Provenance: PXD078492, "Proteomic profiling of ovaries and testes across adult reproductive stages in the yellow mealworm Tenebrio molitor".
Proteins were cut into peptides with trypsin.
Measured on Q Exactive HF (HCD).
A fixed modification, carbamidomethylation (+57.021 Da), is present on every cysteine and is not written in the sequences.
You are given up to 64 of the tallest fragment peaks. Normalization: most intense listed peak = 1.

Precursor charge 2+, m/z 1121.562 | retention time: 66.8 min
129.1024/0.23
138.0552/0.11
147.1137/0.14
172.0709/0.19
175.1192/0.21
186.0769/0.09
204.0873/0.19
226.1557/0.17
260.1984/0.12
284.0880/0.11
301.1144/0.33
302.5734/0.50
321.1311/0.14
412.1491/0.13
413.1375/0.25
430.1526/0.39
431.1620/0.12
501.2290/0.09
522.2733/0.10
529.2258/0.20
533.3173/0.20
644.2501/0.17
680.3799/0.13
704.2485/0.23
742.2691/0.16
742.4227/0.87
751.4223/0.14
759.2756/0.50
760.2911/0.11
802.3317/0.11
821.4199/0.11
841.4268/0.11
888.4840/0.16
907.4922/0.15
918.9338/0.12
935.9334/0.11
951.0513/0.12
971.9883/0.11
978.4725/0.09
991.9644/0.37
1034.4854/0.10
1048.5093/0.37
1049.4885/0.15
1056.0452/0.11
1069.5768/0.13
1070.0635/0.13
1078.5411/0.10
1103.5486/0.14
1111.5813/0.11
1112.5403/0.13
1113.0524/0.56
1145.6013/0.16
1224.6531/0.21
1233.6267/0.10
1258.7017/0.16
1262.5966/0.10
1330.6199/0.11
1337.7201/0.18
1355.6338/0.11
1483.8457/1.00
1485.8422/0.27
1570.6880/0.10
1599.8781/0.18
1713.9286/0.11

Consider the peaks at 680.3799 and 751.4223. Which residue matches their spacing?
For a gap of 71.0424, the match is alanine (A), with residue mass 71.0371.

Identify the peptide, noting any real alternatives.
  NGEEVDDPKLKEHAFCILK [99%]

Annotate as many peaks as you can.
y1-H2O+ (129.1024); y1+ (147.1137); b2+ (172.0709); internal PK (226.1557); y2+ (260.1984); b3-NH3+ (284.0880); b3+ (301.1144); b4-H2O+ (412.1491); b4-NH3+ (413.1375); b4+ (430.1526); a5+ (501.2290); b5+ (529.2258); y4+ (533.3173); b6+ (644.2501); y5+ (680.3799); y12++ (742.4227); y6+ (751.4223); b7+ (759.2756); y7+ (888.4840); b17++ (991.9644); b18++ (1048.5093); y18-NH3++ (1056.0452); precursor-H2O++ (1112.5403); precursor-NH3++ (1113.0524); y9+ (1145.6013); y10+ (1258.7017); y12+ (1483.8457); y14+ (1713.9286)

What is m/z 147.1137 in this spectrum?
It is y1+ at m/z 147.1137: the last residue (K), charge 1+.

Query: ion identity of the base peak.
At m/z 1483.8457: y12+, corresponding to the last 12 residues (PKLKEHAFCILK), charge 1+.